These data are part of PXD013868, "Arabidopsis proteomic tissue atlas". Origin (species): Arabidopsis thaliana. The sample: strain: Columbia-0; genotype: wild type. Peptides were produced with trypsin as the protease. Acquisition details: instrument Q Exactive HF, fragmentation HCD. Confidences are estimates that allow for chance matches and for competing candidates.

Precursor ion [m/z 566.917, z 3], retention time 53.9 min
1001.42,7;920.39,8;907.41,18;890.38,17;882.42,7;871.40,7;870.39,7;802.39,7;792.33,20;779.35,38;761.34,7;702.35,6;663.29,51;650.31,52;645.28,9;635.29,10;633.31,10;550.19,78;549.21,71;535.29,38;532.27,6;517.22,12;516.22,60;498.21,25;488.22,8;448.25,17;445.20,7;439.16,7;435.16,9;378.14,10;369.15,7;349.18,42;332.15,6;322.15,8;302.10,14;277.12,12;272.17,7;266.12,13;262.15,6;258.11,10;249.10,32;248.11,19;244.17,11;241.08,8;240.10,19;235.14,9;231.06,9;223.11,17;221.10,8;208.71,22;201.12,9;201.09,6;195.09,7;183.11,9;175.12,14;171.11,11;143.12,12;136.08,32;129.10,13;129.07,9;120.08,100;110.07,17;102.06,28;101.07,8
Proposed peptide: HGSSFFEQEDSVSSR
Conf.: confident, 99%
PTMs: none
Calculated mass: 1697.7281 Da
Intensity explained: 56%
Bond coverage: 12 of 14
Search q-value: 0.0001
Source protein: Reticulon-like protein B8 (RTNLB8, Q9SS37)
Species: Arabidopsis thaliana
Residues whose order the peaks leave open: H1-G2
Peaks accounted for: 175.12 y1 +R | 262.15 y2 +S | 349.18 y3 +S | 448.25 y4 +V | 535.29 y5 +S | 650.31 y6 +D | 779.35 y7 +E | 907.41 y8 +Q | 195.09 b2 +HG | 369.15 b4 +SS | 516.22 b5 +F | 663.29 b6 +F | 332.15 b6^2 | 792.33 b7 +E | 920.39 b8 +Q | 761.34 y7-H2O | 890.38 y8-NH3 | 445.20 y8-H2O^2 | 498.21 b5-H2O | 645.28 b6-H2O | 488.22 a5 | 635.29 a6 | 240.10 EQ-H2O internal | 258.11 EQ internal | 277.12 FE internal | 101.07 immonium Q | 102.06 immonium E | 110.07 immonium H | 120.08 immonium F